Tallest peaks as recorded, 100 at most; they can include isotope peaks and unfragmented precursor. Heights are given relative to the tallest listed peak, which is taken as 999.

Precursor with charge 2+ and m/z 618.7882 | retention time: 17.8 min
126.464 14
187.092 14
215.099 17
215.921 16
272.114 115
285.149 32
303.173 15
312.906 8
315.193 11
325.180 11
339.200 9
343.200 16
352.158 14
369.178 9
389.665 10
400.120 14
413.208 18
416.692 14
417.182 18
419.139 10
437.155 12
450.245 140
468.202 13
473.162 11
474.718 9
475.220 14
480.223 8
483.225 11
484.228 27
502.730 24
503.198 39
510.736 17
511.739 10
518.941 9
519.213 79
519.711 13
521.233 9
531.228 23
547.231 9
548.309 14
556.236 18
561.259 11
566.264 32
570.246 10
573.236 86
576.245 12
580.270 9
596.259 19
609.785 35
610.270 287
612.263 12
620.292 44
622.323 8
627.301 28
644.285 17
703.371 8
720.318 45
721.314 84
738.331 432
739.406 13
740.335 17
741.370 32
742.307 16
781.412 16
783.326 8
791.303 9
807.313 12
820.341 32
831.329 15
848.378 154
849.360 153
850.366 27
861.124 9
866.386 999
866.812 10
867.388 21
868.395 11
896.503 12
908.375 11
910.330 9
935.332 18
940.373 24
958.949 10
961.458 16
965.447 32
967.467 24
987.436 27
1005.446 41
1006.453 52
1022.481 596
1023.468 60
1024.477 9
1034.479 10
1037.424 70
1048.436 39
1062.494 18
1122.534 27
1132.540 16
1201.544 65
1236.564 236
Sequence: DVGVQQC(+57.02)FQR
Certainty: confident, 99%
Modifications: carbamidomethylation on C7
Calculated monoisotopic mass: 1235.5717 Da
Mass error: -8.0 ppm
Share of listed intensity explained: 64%
Backbone bonds with an ion: 7 of 9
Explained peaks: {"215.099": "b2", "303.173": "y2", "413.208": "int GVQQ", "450.245": "y3", "474.718": "y7-NH3²⁺", "483.225": "y7²⁺", "609.785": "precursor-H2O²⁺", "610.270": "y4", "627.301": "b6", "721.314": "y5-NH3", "738.331": "y5", "849.360": "y6-NH3", "850.366": "y6-NH3 iso1", "866.386": "y6", "867.388": "y6 iso1", "868.395": "y6 iso2", "965.447": "y7", "1005.446": "y8-NH3", "1006.453": "y8-NH3 iso1", "1022.481": "y8", "1236.564": "precursor"}

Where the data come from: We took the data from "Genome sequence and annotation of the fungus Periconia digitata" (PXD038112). This one is from Periconia digitata. Experimental condition: strain: Y3 (CNCM I-4278); material: mycelium. Cleaved with trypsin. Instrument of acquisition: timsTOF Pro.